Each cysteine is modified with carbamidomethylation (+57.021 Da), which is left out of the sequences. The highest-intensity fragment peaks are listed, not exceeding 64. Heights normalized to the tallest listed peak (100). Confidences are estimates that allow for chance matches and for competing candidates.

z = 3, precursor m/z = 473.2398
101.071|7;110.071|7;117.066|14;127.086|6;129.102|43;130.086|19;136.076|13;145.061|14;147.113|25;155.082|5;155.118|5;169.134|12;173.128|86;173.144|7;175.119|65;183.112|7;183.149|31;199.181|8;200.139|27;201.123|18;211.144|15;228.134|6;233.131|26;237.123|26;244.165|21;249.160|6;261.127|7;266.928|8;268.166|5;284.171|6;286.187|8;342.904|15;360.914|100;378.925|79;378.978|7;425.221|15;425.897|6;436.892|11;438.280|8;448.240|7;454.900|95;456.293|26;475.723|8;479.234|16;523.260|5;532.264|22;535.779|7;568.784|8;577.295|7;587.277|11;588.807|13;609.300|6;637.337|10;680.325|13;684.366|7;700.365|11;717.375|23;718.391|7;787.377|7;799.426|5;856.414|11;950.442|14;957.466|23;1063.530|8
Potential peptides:
1. TVM(ox)ITGDHVETAK - near certain
Mass error: +4.0 ppm | Matched intensity: 27% | Bonds covered: 7 of 12 | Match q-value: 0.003 | Source protein: P-type calcium transport ATPase (BATR1942_05620, A0ABN3ZBE9) | Location: 555-567 | Measured neutral mass: 1416.698 Da
Ions assigned: {"173.128": "a2", "129.102": "y1-H2O", "200.139": "y2-H2O", "147.113": "y1", "957.466": "y9", "130.086": "y1-NH3", "201.123": "b2", "479.234": "y9 2+", "856.414": "y8", "448.240": "y4", "183.112": "b2-H2O", "110.071": "imm(H)", "684.366": "y6", "535.779": "y10 2+", "577.295": "y11-CH4SO 2+", "609.300": "y11 2+"}

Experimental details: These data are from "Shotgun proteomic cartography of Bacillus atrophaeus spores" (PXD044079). The origin of the sample is Bacillus atrophaeus ATCC 9372. The digest was prepared with trypsin. Mass spectrometer: Q Exactive HF.